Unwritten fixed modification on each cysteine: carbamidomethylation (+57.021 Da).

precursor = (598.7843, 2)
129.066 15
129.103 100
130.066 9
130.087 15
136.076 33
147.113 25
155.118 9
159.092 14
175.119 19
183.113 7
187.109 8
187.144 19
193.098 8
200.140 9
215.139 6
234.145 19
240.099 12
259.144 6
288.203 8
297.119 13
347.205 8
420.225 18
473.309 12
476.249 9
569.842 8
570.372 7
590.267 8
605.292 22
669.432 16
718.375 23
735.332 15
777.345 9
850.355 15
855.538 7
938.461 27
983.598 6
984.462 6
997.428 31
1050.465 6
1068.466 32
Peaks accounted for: 147.113 y(1) | 234.145 y(2) | 420.225 y(3) | 735.332 y(6) | 850.355 y(7) | 997.428 y(8) | 1068.466 y(9) | 200.140 b(2) | 347.205 b(3) | 777.345 b(7) | 1050.465 b(9) | 129.103 y(1)-H2O | 130.087 y(1)-NH3 | 183.113 b(2)-NH3 | 590.267 precursor-NH3 2+ | 159.092 imm W
Rank 1: KAFDEGEWSK (near certain)
Modified residues: none
Formula: C54H77N13O18
Mass error: +2.6 ppm
Intensity explained: 52%
From protein: 10-formyltetrahydrofolate dehydrogenase (A0A8R2M4A7)
Species: Bombyx mori
Neutral mass: 1195.554 Da

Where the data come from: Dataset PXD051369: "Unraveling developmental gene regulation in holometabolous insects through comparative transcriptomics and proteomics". The biological source of the sample is Bombyx mori. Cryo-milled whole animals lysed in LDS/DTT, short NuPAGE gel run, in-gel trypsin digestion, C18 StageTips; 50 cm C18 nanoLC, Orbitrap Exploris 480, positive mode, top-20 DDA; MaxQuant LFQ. The sample: material: whole animal; time: pupa, day 3 post-pupation; stage: pupa. Enzymatic digestion was performed using trypsin. Mass spectrometer Orbitrap Exploris 480, fragmentation HCD.